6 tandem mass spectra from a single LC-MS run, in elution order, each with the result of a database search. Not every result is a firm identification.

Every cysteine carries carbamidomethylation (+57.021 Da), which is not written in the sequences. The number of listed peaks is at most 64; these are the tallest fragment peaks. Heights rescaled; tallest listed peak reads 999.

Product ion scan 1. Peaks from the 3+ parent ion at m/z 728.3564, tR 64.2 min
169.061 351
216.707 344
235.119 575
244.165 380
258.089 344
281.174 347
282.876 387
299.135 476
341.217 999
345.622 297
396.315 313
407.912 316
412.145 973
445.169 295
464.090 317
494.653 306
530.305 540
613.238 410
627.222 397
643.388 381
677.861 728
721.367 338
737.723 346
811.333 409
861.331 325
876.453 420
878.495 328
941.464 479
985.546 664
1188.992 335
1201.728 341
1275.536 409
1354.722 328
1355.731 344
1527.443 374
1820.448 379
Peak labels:
244.165: y2 +PK
341.217: y3 +P
985.546: y9
1354.722: y13
677.861: y13²⁺
169.061: b2-NH3
412.145: b4-NH3
613.238: b6-H2O
811.333: b8-H2O
299.135: internal PNS
1355.731: y13+i
Best match: QGQDAMPTPNSAMSALNKPPK
Chance of being right: 0.60
Measured neutral mass: 2182.047 Da

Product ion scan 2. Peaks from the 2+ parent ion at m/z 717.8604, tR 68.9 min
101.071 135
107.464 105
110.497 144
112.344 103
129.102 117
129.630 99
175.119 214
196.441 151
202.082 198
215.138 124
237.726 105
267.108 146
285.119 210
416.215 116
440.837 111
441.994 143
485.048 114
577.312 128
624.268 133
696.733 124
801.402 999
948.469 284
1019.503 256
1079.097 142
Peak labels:
175.119: y1 +R
801.402: y6
948.469: y7 +F
1019.503: y8 +A
202.082: b2 +NS
416.215: b4 +TL
285.119: b3-H2O
215.138: internal TL
101.071: immonium Q
Best match: NSTLAFPCQQLR
Chance of being right: 0.90
Theoretical neutral mass: 1433.7085 Da
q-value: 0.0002
Protein's organism: Sparus aurata
Measured neutral mass: 1433.706 Da

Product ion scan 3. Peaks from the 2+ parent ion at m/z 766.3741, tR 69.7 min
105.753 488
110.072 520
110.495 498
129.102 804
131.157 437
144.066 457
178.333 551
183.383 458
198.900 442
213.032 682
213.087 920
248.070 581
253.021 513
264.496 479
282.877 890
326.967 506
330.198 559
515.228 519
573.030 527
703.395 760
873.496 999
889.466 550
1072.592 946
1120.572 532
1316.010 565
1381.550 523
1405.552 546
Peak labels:
703.395: y6
873.496: y8 +GI
1072.592: y10 +AQ
248.070: b2 +SC
129.102: y1-H2O
Best match: SCPDAQGISIQDLK
Chance of being right: 0.90
Theoretical neutral mass: 1530.7348 Da
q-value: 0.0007
Protein's organism: Sparus aurata
Measured neutral mass: 1530.734 Da

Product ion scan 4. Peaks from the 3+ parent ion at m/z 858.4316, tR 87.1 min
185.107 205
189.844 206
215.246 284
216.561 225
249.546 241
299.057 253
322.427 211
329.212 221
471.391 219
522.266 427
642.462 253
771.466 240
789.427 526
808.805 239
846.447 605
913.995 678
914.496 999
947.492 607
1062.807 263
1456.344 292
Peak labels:
522.266: y4
789.427: y7 +PAV
846.447: y8 +G
947.492: y9 +T
913.995: y17²⁺
914.496: y17²⁺+i
Best match: TTQWDDPRLQNSAITGPAVPYSR
Chance of being right: 0.60
Measured neutral mass: 2572.273 Da

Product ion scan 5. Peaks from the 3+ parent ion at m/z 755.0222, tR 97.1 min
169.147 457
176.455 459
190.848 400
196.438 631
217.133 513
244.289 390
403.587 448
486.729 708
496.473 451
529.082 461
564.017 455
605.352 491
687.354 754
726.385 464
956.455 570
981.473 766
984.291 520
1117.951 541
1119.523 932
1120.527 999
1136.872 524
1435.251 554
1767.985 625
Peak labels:
981.473: y8
687.354: b6
956.455: b9 +PDG
1119.523: b10 +Y
1120.527: b10+i
Best match: RGWSLSPDGYYSFTSQQQR
Chance of being right: 0.60
Measured neutral mass: 2262.045 Da

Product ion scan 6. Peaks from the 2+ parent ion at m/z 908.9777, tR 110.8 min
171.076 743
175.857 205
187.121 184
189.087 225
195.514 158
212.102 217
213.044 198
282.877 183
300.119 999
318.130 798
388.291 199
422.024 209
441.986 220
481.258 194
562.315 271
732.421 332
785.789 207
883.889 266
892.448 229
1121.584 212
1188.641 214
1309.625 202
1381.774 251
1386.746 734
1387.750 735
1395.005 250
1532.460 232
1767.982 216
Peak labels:
562.315: y5
732.421: y7 +AV
1188.641: y11
1386.746: y13 +PT
189.087: b2 +ST
318.130: b3 +E
171.076: b2-H2O
300.119: b3-H2O
1387.750: y13+i
Best match: STELPTDELVAVSSQIK
Chance of being right: 0.90
Theoretical neutral mass: 1815.9466 Da
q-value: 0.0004
Protein's organism: Sparus aurata
Measured neutral mass: 1815.941 Da

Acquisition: Material from Sparus aurata was analysed. Recorded for this sample: material: skin mucus; treatment: hypoxia. The protein sample was treated with trypsin for digestion. Measurements were performed with Q Exactive as the instrument.